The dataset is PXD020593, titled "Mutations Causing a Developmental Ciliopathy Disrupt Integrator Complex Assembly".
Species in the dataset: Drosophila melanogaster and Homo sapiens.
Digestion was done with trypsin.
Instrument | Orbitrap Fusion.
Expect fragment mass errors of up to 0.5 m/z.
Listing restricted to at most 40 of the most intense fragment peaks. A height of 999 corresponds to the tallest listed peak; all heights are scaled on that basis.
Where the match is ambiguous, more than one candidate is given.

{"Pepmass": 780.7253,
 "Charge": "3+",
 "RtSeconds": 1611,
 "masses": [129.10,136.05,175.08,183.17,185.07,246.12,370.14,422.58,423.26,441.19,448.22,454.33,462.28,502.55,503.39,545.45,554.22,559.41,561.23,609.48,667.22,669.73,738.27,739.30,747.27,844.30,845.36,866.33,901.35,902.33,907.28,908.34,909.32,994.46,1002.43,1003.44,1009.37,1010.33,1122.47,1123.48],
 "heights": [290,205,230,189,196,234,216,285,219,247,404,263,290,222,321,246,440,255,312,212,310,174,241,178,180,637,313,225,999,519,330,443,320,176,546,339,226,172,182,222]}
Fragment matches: 175.08: y1, 370.14: b3, 422.58: y6++, 441.19: b4, 448.22: y3, 462.28: b9++, 554.22: b5, 561.23: y4, 609.48: y10++, 667.22: b6, 669.73: b13++, 738.27: b7, 747.27: y5, 844.30: y6, 845.36: y6 M+1, 866.33: b8, 901.35: y7, 902.33: y7 M+1, 994.46: b10, 1002.43: y8, 1003.44: y8 M+1, 1123.48: b11
Proposed peptide: TMHALIAQGAENTTGPWLC(cam)LR
Confidence: firm
Lower-ranked matches: none in contention
Elemental formula: C101H162N30O30S2
Calculated mass: 2339.1515 Da
Error: +1.1 ppm
Matched intensity: 63%
Backbone bonds with an ion: 16 of 20
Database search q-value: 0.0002
Organism: Drosophila melanogaster
Precursor neutral mass: 2339.154 Da